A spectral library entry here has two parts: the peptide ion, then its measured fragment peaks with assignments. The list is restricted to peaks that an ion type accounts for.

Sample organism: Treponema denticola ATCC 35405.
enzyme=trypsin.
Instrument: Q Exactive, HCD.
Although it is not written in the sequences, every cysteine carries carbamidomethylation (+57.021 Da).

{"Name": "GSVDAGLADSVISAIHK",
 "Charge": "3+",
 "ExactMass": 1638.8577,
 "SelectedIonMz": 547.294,
 "mzs": [127.050, 129.103, 130.087, 145.061, 147.113, 226.119, 242.150, 244.093, 254.150, 256.093, 266.162, 272.161, 274.103, 284.127, 284.172, 286.141, 300.157, 302.135, 357.177, 359.155, 397.256, 409.219, 412.183, 468.296, 555.331, 668.411, 767.479, 854.510, 969.538, 1040.574],
 "intensities": [11, 26, 9, 24, 16, 31, 24, 93, 9, 10, 55, 7, 10, 10, 100, 19, 7, 11, 23, 7, 20, 16, 7, 17, 53, 53, 14, 20, 23, 30],
 "assignment": ["b(2)-H2O", "y(1)-H2O", "y(1)-NH3", "b(2)", "y(1)", "b(3)-H2O", "AGL internal", "DAG internal", "ISA-H2O internal", "ADS-H2O internal", "y(2)-H2O", "ISA internal", "ADS internal", "SVD-H2O internal", "y(2)", "VDA internal", "LAD internal", "SVD internal", "DAGL internal", "b(4)", "y(3)", "SAIH internal", "b(5)-H2O", "y(4)", "y(5)", "y(6)", "y(7)", "y(8)", "y(9)", "y(10)"]}
Confidence: firm, 99%